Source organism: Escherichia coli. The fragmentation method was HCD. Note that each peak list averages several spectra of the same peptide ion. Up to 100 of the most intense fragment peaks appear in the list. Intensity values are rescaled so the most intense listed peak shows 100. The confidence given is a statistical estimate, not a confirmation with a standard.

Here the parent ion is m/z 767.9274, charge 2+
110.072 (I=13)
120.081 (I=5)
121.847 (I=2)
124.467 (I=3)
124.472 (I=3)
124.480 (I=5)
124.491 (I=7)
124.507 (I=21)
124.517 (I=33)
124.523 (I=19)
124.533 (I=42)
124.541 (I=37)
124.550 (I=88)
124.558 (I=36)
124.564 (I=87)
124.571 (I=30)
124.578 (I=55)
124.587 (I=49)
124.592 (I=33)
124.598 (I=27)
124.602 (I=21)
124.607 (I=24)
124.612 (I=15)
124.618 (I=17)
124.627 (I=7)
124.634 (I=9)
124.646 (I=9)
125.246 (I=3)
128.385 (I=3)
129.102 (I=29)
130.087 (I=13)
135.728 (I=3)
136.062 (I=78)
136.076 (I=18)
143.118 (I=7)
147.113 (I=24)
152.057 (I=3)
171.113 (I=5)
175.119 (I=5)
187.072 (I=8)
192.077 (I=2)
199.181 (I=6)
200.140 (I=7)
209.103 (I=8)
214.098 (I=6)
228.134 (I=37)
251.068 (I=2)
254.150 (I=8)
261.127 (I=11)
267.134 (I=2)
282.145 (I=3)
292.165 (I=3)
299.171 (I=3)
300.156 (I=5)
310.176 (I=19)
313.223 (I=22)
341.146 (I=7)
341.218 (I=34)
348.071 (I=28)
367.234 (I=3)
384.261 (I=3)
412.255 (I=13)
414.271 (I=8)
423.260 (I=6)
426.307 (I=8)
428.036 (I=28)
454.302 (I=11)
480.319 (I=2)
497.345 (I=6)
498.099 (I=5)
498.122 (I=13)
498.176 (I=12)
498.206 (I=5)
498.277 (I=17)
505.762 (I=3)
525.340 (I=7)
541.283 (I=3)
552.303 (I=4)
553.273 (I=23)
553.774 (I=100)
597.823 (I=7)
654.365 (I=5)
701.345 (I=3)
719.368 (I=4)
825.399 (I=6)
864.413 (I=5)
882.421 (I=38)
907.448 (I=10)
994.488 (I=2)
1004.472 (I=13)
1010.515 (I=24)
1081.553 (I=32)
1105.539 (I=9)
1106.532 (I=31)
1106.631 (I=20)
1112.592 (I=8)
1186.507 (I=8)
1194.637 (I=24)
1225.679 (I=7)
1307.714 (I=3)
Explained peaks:
- y1-H2O, 129.102
- y1-NH3, 130.087
- imm. Y, 136.076
- y1, 147.113
- a3, 200.140
- b3, 228.134
- y2-H2O, 292.165
- y2, 310.176
- a4, 313.223
- b4, 341.218
- y3, 423.260
- a5, 426.307
- b5, 454.302
- a6, 497.345
- y9^2, 505.762
- b6, 525.340
- y10^2, 541.283
- y4, 552.303
- y11^2, 597.823
- y12^2, 654.365
- y7, 825.399
- y8-H2O, 864.413
- y8, 882.421
- y9, 1010.515
- y10, 1081.553
- b12, 1112.592
- y11, 1194.637
- b13, 1225.679
- y12, 1307.714
Assignment: GGLILAKGGSEELYK
How sure: 99%
Modified residues: none
Calculated mass: 1533.8403 Da
From protein: Serine hydroxymethyltransferase (glyA, P0A825)
Protein positions: 236-250
Protein's organism: Escherichia coli
Order not fixed by the main ion series: G1-L3, G9-E11